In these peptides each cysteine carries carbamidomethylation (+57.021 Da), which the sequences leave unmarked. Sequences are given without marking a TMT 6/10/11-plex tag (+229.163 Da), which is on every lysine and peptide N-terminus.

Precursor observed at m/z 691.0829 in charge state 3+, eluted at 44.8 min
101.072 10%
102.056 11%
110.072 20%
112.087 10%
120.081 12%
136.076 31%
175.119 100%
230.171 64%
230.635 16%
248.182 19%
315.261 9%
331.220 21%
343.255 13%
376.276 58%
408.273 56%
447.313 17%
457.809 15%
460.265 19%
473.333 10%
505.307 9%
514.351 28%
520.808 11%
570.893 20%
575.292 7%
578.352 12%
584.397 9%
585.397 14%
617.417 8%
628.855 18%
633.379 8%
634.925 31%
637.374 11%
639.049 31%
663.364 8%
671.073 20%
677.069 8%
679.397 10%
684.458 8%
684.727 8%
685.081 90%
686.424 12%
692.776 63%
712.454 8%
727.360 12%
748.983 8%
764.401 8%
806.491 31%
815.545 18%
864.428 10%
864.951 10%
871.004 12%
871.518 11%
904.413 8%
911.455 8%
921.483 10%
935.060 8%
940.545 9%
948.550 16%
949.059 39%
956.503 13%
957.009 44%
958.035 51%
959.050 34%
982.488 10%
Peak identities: 101.07 = immonium Q; 102.06 = immonium E; 112.09 = immonium R-NH3; 175.12 = y1; 230.17 = intact tag; 230.64 = y3^2; 315.26 = a1; 331.22 = y2; 343.26 = b1; 408.27 = b3^2; 457.81 = b4^2; 460.27 = y3; 514.35 = b5^2; 570.89 = b6^2; 575.29 = y4; 628.86 = y10^2; 634.93 = b7^2; 684.46 = b8^2; 685.08 = precursor-H2O^3; 748.98 = b9^2; 806.49 = b10^2; 815.55 = b3; 871.00 = b11^2; 940.55 = b12-NH3^2; 949.06 = b12^2
Possible identities:
- LKDVLLQVEDERR, 0.99
Monoisotopic mass: 2070.2203 Da | Backbone bonds with an ion: 11 of 12 | Protein: Myosin-9 (Myh9, Q62812) | Protein positions: 1845-1857 | Taxon: Rattus norvegicus | Observed mass: 2070.227 Da

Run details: The biological source of the sample is Rattus norvegicus. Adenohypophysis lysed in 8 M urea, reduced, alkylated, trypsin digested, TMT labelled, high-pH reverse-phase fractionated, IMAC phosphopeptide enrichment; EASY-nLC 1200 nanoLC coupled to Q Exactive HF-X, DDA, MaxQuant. Sample conditions: material: adenohypophysis; multiplexed conditions: negative control and GnRH (gonadorelin) treated. Digest: trypsin. Spectra were acquired by HCD fragmentation.